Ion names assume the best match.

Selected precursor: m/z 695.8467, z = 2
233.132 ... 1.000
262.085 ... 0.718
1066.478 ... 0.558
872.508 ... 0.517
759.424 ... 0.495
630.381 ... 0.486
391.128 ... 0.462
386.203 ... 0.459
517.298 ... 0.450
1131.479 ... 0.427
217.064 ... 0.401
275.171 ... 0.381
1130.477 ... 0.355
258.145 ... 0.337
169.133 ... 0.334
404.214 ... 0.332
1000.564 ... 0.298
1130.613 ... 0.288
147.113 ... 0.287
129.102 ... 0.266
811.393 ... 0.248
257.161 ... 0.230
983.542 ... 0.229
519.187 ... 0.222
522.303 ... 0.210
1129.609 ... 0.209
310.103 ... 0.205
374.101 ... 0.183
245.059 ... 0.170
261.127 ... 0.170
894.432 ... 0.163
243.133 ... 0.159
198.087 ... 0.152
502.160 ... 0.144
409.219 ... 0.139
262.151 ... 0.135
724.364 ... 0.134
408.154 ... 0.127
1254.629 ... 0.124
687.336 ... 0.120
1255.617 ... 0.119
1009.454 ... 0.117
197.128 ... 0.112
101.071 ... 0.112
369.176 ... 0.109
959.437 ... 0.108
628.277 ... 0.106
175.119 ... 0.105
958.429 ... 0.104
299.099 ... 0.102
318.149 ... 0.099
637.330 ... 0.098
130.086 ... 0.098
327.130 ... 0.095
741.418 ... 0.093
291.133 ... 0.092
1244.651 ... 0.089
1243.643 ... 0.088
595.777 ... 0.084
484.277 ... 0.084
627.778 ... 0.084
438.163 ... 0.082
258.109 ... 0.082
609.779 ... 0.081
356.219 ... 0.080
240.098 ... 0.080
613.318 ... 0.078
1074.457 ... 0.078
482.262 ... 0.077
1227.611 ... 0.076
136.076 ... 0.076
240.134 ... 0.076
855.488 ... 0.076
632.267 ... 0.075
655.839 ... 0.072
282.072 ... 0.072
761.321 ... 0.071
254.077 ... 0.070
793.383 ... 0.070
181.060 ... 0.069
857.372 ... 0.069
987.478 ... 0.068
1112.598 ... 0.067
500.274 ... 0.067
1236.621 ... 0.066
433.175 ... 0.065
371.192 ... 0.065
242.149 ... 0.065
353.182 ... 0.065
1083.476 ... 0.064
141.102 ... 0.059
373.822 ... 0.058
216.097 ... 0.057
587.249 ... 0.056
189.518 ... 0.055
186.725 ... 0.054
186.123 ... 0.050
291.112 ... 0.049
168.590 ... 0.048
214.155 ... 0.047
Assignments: 147.11 = y1 +K; 275.17 = y2 +Q; 404.21 = y3 +E; 517.30 = y4 +L; 630.38 = y5 +L; 759.42 = y6 +E; 872.51 = y7 +L; 1000.56 = y8 +Q; 1129.61 = y9 +E; 1243.64 = y10 +N; 262.09 = b2 +M[Oxidation]N; 391.13 = b3 +E; 519.19 = b4 +Q; 632.27 = b5 +L; 987.48 = b8 +ELL; 129.10 = y1-H2O; 130.09 = y1-NH3; 257.16 = y2-H2O; 258.15 = y2-NH3; 386.20 = y3-H2O; 500.27 = y4-NH3; 741.42 = y6-H2O; 855.49 = y7-NH3; 983.54 = y8-NH3; 198.09 = b2-CH4SO; 245.06 = b2-NH3; 327.13 = b3-CH4SO; 374.10 = b3-NH3; 502.16 = b4-NH3; 857.37 = b7-NH3; 687.34 = p-NH3^2+; 214.16 = int(QL-CO); 240.10 = int(EQ-H2O); 242.15 = int(QL); 243.13 = int(LE); 258.11 = int(EQ); 353.18 = int(EQL-H2O); 356.22 = int(LEL); 371.19 = int(EQL); 484.28 = int(QLEL); 101.07 = imm(Q); 1130.61 = y9 M+1; 1244.65 = y10 M+1
Best match: M[Oxidation]NEQLELLEQK (confident)
Monoisotopic mass: 1389.6810 Da; Error: -1.5 ppm; Bonds covered: 10 of 10; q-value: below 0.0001; Neutral mass: 1389.679 Da; Residues whose order the peaks leave open: none

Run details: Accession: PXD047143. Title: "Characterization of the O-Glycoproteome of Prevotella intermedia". This sample is of Prevotella intermedia ATCC 25611 = DSM 20706 origin. Prevotella intermedia was fractionated into membrane, soluble, detergent-extracted inner membrane and outer membrane vesicle samples to characterise its O-glycoproteome. Some membrane and vesicle samples were partially deglycosylated with trifluoromethanesulfonic acid. Proteins were separated by SDS-PAGE into 12 gel segments, digested and analysed by LC-MS/MS. Conditions of this sample: strain: ATCC 25611. Proteolytic enzyme: trypsin. Mass spectrometer used: Orbitrap Fusion Lumos.